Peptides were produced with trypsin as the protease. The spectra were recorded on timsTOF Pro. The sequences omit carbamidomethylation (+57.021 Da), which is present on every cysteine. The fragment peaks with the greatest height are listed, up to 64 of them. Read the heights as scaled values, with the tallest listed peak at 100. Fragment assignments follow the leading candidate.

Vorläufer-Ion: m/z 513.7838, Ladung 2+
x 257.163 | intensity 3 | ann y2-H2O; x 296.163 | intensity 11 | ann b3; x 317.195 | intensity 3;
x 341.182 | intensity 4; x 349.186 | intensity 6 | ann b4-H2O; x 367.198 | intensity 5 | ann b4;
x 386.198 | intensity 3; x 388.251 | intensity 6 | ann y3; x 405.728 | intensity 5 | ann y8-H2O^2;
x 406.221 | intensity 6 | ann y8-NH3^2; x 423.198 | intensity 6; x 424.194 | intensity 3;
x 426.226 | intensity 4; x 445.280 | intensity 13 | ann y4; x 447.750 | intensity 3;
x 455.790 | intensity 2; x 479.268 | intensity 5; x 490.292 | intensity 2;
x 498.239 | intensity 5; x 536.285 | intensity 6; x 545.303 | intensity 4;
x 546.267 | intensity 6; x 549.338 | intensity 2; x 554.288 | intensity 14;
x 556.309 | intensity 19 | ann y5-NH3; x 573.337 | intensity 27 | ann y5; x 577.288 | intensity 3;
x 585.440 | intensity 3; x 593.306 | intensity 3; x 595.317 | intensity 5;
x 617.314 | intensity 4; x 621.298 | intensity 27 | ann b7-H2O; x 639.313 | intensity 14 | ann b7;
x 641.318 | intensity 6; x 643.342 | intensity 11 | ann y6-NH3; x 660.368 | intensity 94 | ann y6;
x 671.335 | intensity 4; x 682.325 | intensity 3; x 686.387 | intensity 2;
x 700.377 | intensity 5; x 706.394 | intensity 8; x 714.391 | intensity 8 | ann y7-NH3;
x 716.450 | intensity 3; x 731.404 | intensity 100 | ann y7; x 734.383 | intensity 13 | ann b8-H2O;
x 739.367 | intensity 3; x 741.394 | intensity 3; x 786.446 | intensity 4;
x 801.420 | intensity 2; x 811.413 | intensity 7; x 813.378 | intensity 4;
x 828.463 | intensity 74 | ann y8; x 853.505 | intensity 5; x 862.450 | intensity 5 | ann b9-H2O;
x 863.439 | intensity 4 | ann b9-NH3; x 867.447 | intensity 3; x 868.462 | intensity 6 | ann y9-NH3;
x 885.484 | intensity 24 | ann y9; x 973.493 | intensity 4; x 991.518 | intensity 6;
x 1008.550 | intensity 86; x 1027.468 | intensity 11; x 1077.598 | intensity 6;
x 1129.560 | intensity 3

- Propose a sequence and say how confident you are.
  1. [+27.9949]-IGPASQGLQK	0.85

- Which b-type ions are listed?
  b3, b4 and b7.

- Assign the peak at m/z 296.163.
  The peak at m/z 296.163 is assigned to b3, which represents the first 3 residues (IGP), charge 1+.

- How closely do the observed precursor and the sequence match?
  Calculation gives m/z 513.7826, hence an error of +2.4 ppm.